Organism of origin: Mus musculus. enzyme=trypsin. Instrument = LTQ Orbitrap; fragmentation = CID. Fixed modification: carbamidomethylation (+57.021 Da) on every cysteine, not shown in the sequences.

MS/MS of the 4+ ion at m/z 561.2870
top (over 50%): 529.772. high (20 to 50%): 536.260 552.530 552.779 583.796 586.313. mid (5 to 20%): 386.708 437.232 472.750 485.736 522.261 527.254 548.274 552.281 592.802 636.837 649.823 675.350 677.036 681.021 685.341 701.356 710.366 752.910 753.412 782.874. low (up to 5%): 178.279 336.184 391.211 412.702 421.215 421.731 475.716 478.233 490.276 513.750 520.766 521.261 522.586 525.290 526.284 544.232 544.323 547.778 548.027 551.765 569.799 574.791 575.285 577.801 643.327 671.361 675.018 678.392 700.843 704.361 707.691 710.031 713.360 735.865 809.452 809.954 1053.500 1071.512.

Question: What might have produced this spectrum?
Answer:
- NSLHLLM(+31.99)ETLNATTPHYVR, probable

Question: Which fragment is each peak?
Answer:
| m/z | ion |
|---|---|
| 336.184 | y5++ |
| 386.708 | y6++ |
| 391.211 | y10+++ |
| 412.702 | b7-NH3++ |
| 421.215 | b7++ |
| 437.232 | y7++ |
| 472.750 | y8++ |
| 485.736 | b8++ |
| 520.766 | y9-H2O++ |
| 521.261 | y9-NH3++ |
| 527.254 | b9-H2O++ |
| 529.772 | y9++ |
| 536.260 | b9++ |
| 577.801 | y10-NH3++ |
| 583.796 | b10-H2O++ |
| 586.313 | y10++ |
| 592.802 | b10++ |
| 636.837 | y11++ |
| 643.327 | y16+++ |
| 649.823 | b11++ |
| 671.361 | y5 |
| 678.392 | b6 |
| 681.021 | y17+++ |
| 685.341 | b12++ |
| 701.356 | y12++ |
| 710.031 | y18+++ |
| 710.366 | y18+++ isotope |
| 735.865 | b13++ |
| 782.874 | y13++ |
| 1053.500 | b9-H2O |
| 1071.512 | b9 |

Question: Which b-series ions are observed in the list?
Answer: b6, b7, b8, b9, b10, b11, b12 and b13.

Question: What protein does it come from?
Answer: Unconventional myosin-Va (Myo5a, Q99104), residues 641 to 659.